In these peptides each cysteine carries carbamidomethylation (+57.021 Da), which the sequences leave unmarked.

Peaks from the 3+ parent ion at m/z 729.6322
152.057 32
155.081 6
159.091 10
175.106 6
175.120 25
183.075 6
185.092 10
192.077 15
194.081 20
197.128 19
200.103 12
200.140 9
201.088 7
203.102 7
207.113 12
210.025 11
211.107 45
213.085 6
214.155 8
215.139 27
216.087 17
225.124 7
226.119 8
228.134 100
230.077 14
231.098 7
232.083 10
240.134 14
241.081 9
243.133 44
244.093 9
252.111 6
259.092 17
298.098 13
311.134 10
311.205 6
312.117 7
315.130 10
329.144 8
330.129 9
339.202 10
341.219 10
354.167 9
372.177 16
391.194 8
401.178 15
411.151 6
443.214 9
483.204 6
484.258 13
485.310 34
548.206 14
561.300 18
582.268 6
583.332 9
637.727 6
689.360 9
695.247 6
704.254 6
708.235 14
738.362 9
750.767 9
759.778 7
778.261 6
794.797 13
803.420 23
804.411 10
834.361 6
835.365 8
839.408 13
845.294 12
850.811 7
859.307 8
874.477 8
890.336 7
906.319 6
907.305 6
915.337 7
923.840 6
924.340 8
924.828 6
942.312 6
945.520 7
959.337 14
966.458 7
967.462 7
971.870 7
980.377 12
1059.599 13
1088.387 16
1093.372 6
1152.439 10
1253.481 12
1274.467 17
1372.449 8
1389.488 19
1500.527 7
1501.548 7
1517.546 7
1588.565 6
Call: VQLEEAQDWENHCHNDY
Estimated confidence: 99%
Modified residues: only the fixed ones
Chemical formula: C92H127N27O34S
Calculated monoisotopic mass: 2185.8759 Da
Precursor error: -0.5 ppm
Share of listed intensity explained: 41%
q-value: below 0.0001
Taxon: Ruegeria pomeroyi
Measured neutral mass: 2185.875 Da
Stretches of unproven order: V1-Q2, N15-Y17
Assignments:
* 159.091 = imm(W)
* 200.140 = a2
* 211.107 = b2-NH3
* 228.134 = b2
* 311.134 = internal-EAQ-H2O
* 312.117 = internal-EEA-H2O
* 315.130 = internal-AQD
* 329.144 = internal-EAQ
* 330.129 = internal-EEA
* 341.219 = b3
* 354.167 = internal-LEE-H2O
* 372.177 = internal-LEE
* 411.151 = y3
* 443.214 = internal-LEEA
* 548.206 = y4
* 582.268 = b5-NH3
* 637.727 = y9++
* 695.247 = y10++
* 708.235 = y5
* 750.767 = y11-NH3++
* 794.797 = y12++
* 845.294 = y6
* 850.811 = y13-NH3++
* 859.307 = y13++
* 915.337 = y14-NH3++
* 923.840 = y14++
* 924.340 = y14++ isotope
* 942.312 = y7-NH3
* 959.337 = y7
* 971.870 = y15-NH3++
* 980.377 = y15++
* 1088.387 = y8
* 1274.467 = y9
* 1372.449 = y10-NH3
* 1389.488 = y10
* 1500.527 = y11-NH3
* 1517.546 = y11
* 1588.565 = y12

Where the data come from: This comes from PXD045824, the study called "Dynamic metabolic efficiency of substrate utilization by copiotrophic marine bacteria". Organisms in this study: Alteromonas macleodii and Ruegeria pomeroyi DSS-3. Protein digestion was performed with trypsin. Run on Orbitrap Fusion.